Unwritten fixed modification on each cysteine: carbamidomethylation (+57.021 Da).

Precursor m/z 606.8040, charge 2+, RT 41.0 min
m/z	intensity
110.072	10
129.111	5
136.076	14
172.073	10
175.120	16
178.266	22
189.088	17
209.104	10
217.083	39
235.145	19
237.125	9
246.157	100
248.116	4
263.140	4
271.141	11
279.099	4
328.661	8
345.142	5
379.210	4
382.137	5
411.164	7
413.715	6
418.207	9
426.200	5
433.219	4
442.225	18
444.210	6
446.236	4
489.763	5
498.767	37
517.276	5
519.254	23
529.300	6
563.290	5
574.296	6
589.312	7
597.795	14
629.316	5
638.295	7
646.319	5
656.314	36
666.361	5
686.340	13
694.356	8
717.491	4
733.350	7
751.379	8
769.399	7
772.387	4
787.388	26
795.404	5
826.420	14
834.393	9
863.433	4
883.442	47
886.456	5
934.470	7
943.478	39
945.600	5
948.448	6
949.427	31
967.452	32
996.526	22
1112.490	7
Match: SELGGLHTGDAR
Match confidence: firm
Modifications: none
Chemical formula: C49H81N17O19
Calculated monoisotopic mass: 1211.5895 Da
Precursor error: +3.3 ppm
Explained intensity: 60%
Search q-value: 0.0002
Source protein: Sulfate adenylyltransferase subunit 1 (cysN, Q2KB49)
Protein positions: 440-451
Order taken from the database: G9-D10
Marked peaks: 110.07 -> H immonium, 175.12 -> y1, 189.09 -> a2, 217.08 -> b2, 246.16 -> y2, 328.66 -> y6++, 345.14 -> int. TGDA, 411.16 -> int. HTGD, 413.72 -> y8++, 418.21 -> y4, 426.20 -> b5-H2O, 433.22 -> y9-H2O++, 442.23 -> y9++, 444.21 -> b5, 489.76 -> y10-H2O++, 498.77 -> y10++, 519.25 -> y5, 563.29 -> y11++, 597.80 -> precursor-H2O++, 656.31 -> y6, 666.36 -> a7, 694.36 -> b7, 769.40 -> y7, 795.40 -> b8, 826.42 -> y8, 883.44 -> y9, 967.45 -> b10, 996.53 -> y10

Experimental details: Material from Rhizobium etli CFN 42 was analysed. Comparative proteomics of Rhizobium etli CFN42 grown free-living for 6 h in ammonium-succinate minimal medium versus bacteroids isolated from Phaseolus vulgaris nodules at 18 days post-inoculation. Protein profiles were used to identify condition-specific isoenzymes and to infer transcriptional regulatory networks for each state. Cells lysed in urea/CHAPS, reduced, alkylated with IAA, ethanol-precipitated, lysines chemically acetylated, trypsin-digested, SDC removed; nano-LC-MS/MS on Orbitrap, MaxQuant label-free identification. Conditions of this sample: strain: CFN42; material: bacteroids from root nodules; setting: symbiosis with Phaseolus vulgaris; time: 18 days post-inoculation. The digest was prepared with trypsin. Spectra were recorded on LTQ using HCD fragmentation.